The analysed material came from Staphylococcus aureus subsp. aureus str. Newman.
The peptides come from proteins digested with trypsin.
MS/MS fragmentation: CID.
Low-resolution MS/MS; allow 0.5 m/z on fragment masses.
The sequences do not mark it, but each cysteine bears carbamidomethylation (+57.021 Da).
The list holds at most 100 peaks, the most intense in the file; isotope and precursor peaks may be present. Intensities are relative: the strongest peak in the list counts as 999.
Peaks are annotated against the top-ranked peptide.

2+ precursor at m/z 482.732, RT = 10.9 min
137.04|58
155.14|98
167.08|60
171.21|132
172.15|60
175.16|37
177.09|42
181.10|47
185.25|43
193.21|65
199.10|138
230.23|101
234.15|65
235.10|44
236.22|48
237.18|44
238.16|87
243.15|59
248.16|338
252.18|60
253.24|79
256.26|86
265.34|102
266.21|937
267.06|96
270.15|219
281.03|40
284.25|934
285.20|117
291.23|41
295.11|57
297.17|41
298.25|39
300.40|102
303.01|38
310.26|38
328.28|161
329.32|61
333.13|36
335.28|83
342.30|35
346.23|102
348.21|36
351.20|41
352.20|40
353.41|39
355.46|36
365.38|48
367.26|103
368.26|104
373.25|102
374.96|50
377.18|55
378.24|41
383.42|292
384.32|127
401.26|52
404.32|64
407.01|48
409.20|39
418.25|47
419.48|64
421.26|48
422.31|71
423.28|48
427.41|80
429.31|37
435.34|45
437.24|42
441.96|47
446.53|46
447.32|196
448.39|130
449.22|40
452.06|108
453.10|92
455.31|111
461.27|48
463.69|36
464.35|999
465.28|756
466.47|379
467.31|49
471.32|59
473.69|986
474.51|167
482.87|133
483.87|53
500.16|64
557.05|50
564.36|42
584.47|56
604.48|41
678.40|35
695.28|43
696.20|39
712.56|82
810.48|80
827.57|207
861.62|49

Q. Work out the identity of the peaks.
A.
155.14  y1 +K(+8)
270.15  y2 +D
471.32  y4 +SN
584.47  y5 +I
712.56  y6 +Q
827.57  y7 +D
810.48  b7
367.26  y3-NH3
564.36  b5-NH3
678.40  b6-NH3
473.69  prec-H2O²⁺

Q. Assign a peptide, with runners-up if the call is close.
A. HDQISNDK(+8)
Confidence: very strong, 99%

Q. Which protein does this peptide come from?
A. Epimerase family protein SAV0769 (SAV0769, Q99VK8), residues 34 to 41.